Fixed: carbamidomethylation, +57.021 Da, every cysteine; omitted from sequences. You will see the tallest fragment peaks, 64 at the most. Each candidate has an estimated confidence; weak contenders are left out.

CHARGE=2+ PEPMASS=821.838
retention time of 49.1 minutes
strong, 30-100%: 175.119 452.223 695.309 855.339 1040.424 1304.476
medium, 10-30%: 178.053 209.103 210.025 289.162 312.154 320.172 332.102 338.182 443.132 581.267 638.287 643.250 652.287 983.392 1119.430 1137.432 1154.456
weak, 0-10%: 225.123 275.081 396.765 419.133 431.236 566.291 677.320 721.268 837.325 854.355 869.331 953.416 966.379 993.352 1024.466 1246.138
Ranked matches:
1) QLSCNGQCGGEYNR - high, 99%
Molecular formula: C63H99N23O25S2
Theoretical neutral mass: 1641.6624 Da
Bond coverage: 10 of 13
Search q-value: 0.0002
Protein: Proteoglycan 4 isoform X1 (LOC106584136, A0A1S3PA95)
Protein positions: 21-34
Protein's organism: Salmo salar
Precursor neutral mass: 1641.661 Da
Fragment assignments:
175.119: y1
225.123: b2-NH3
275.081: internal-CN
289.162: y2
312.154: b3-NH3
332.102: internal-CNG
419.133: internal-SCNG
452.223: y3
581.267: y4
638.287: y5
643.250: b6-NH3
695.309: y6
837.325: y7-H2O
855.339: y7
966.379: y8-NH3
983.392: y8
1040.424: y9
1137.432: y10-NH3
1154.456: y10

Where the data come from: This sample is of Salmo salar origin. The sample: material: blood plasma. Proteins were subjected to digestion with trypsin. Tandem mass spectra were obtained on Q Exactive.